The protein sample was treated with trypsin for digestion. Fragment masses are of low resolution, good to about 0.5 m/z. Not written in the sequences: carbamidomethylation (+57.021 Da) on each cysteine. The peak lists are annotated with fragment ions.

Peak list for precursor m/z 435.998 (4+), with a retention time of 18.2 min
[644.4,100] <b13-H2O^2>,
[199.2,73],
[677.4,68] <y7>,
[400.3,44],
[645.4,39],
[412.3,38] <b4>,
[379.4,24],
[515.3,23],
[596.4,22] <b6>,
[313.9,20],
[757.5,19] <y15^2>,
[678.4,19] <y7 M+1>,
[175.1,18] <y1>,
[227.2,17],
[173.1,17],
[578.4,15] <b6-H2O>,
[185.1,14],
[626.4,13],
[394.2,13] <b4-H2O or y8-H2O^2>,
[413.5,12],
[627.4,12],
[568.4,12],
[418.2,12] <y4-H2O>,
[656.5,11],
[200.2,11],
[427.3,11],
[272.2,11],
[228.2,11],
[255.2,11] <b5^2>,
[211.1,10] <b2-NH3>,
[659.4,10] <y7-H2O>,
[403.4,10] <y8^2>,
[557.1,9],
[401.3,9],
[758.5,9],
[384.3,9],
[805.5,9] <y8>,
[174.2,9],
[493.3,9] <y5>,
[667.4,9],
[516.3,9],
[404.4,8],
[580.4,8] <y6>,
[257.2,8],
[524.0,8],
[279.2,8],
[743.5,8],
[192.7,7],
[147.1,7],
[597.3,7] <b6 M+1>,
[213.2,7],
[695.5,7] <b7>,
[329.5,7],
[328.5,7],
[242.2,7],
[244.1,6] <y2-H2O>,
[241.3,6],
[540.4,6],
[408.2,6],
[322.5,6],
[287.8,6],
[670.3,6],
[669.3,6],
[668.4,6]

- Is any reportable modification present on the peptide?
  Modifications to report: none.

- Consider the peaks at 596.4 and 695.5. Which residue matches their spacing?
  For a gap of 99.1, the match is valine (V), with residue mass 99.1.

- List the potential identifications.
  ARPSPSVIKKPSGSSSR (99%)